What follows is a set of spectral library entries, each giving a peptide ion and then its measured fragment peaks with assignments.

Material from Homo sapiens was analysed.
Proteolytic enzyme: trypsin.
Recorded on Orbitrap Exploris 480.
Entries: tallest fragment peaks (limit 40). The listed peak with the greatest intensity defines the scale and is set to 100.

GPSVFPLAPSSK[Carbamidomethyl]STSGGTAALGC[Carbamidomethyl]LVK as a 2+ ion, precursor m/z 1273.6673
BEGIN PEAKS
224.1033(9) (b3-H2O)
242.1139(10) (b3)
282.1814(10) (internal PLA)
295.1737(9)
313.1857(11) (a4)
323.1717(15) (b4-H2O)
341.1824(8) (b4)
371.1719(8)
429.2483(8) (internal FPLA)
442.2433(11)
457.2442(8) (internal PSSK[Carbamidomethyl])
460.2557(17) (a5)
470.2401(23) (b5-H2O)
488.2505(8) (b5)
576.3163(16) (y5)
604.3459(7)
689.4014(10) (y6)
698.3885(7) (b7)
741.4329(12) (a8)
751.4141(17) (b8-H2O)
760.4401(9) (y7)
769.4246(27) (b8)
889.4592(41) (y18 2+)
924.9714(23) (y19 2+)
926.3654(11)
1030.0461(72) (y21 2+)
1046.5668(11) (y11)
1089.5177(9)
1103.5806(28) (y22 2+)
1133.5996(11) (y12)
1202.5981(8)
1234.6479(11) (y13)
1321.6785(23) (y14)
1506.7943(8) (y15)
1593.8257(8) (y16)
1631.8087(9)
1759.8969(8) (y18-H2O)
1777.9106(100) (y18)
1848.9480(20) (y19)
2059.0845(36) (y21)
END PEAKS
P(correct): 0.90

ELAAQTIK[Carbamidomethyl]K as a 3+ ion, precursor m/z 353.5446
BEGIN PEAKS
110.0715(6)
115.0874(42)
129.0831(24)
141.0802(16)
143.0844(27)
147.1108(13) (y1)
157.1225(7)
169.1009(10)
175.0979(6)
183.0744(9)
185.1128(6)
186.1234(22)
197.1287(100)
200.1031(14) (internal AQ)
215.1393(23) (a2)
225.1257(10) (b2-H2O)
272.1720(6)
282.1747(6)
285.0102(6)
296.1608(6) (b3-H2O)
306.6896(20)
314.2060(7)
319.7006(9)
328.7077(22) (y5-H2O 2+)
329.1997(23) (y5-NH3 2+)
332.2289(33) (y2)
337.7137(9) (y5 2+)
344.1556(7)
350.7215(8)
355.7135(18)
364.2271(9) (y6-H2O 2+)
373.2306(23) (y6 2+)
386.2398(7)
408.7509(20) (y7 2+)
445.3134(18) (y3)
546.3612(58) (y4)
639.3826(6)
657.3932(33) (y5-NH3)
674.4195(19) (y5)
745.4574(9) (y6)
END PEAKS
P(correct): 0.85
Alternatives: ELAAQTIKK[Carbamidomethyl] (confidence 0.05)